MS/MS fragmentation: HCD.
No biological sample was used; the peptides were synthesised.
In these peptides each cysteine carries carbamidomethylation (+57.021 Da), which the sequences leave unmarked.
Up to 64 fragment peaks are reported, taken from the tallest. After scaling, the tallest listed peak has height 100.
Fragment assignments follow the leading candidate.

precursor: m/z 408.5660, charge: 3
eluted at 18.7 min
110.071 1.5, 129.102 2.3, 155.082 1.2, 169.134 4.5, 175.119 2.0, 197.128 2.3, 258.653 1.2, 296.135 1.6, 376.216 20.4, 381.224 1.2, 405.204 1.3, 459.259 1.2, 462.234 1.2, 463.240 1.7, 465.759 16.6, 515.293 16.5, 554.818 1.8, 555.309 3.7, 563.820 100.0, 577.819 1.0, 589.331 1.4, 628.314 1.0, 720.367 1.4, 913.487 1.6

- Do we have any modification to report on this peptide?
  Nope.

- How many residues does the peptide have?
  11 residues long.

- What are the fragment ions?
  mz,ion
563.820,y10^2
376.216,y10^3
465.759,y8^2
515.293,y9^2
169.134,int PV-CO
555.309,y10-NH3^2
197.128,int PV
175.119,y1
554.818,y10-H2O^2
913.487,y8-NH3
258.653,y4^2
628.314,y5-NH3

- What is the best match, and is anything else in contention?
  PPVSVVERNAR
Probability correct: 0.99